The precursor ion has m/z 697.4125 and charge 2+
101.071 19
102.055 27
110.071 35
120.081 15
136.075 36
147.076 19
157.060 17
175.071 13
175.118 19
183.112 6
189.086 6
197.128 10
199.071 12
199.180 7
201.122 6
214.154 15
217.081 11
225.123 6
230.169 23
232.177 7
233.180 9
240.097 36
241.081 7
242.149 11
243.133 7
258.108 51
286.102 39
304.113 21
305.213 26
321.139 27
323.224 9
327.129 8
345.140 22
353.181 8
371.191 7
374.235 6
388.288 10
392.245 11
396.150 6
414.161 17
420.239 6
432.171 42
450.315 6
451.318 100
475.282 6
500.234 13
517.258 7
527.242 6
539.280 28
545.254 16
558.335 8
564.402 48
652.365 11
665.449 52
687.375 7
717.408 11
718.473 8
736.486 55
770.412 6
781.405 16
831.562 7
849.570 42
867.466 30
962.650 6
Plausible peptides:
* SSEQILATLK[TMTpro] | very high
PTMs: a TMTpro tag on K10
Elemental formula: C55[13C]7H109N13[15N]2O20
Share of listed intensity explained: 65%
Bond coverage: 8 of 9
Protein: Pre-mRNA-processing factor 19 (PRPF19, Q9UMS4)
Protein positions: 252-261
Species: Homo sapiens
Measured neutral mass: 1392.810 Da
Order taken from the database: none
Peak labels:
101.071 19 immonium Q
102.055 27 immonium E
110.071 35 ?
120.081 15 ?
136.075 36 ?
147.076 19 a2
157.060 17 b2-H2O
175.071 13 b2
175.118 19 ?
183.112 6 ?
189.086 6 SE-CO internal
197.128 10 ?
199.071 12 SE-H2O internal
199.180 7 ?
201.122 6 ?
214.154 15 QI-CO internal
217.081 11 SE internal
225.123 6 ?
230.169 23 ?
232.177 7 ?
233.180 9 ?
240.097 36 EQ-H2O internal
241.081 7 ?
242.149 11 QI internal
243.133 7 ?
258.108 51 EQ internal
286.102 39 b3-H2O
304.113 21 b3
305.213 26 tag ion
321.139 27 ?
323.224 9 ?
327.129 8 SEQ-H2O internal
345.140 22 SEQ internal
353.181 8 EQI-H2O internal
371.191 7 EQI internal
374.235 6 ?
388.288 10 ?
392.245 11 ?
396.150 6 ?
414.161 17 b4-H2O
420.239 6 ?
432.171 42 b4
450.315 6 ?
451.318 100 y1
475.282 6 ?
500.234 13 ?
517.258 7 a5
527.242 6 b5-H2O
539.280 28 ?
545.254 16 b5
558.335 8 ?
564.402 48 y2
652.365 11 ?
665.449 52 y3
687.375 7 ?
717.408 11 ?
718.473 8 y4-H2O
736.486 55 y4
770.412 6 ?
781.405 16 ?
831.562 7 y5-H2O
849.570 42 y5
867.466 30 ?
962.650 6 y6

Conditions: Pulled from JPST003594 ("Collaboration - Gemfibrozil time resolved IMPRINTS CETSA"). Origin (species): Homo sapiens. Sample conditions: strain: PC3; fraction: 7. Enzyme used for proteolysis: trypsin. Recorded with HCD fragmentation (instrument: Q Exactive).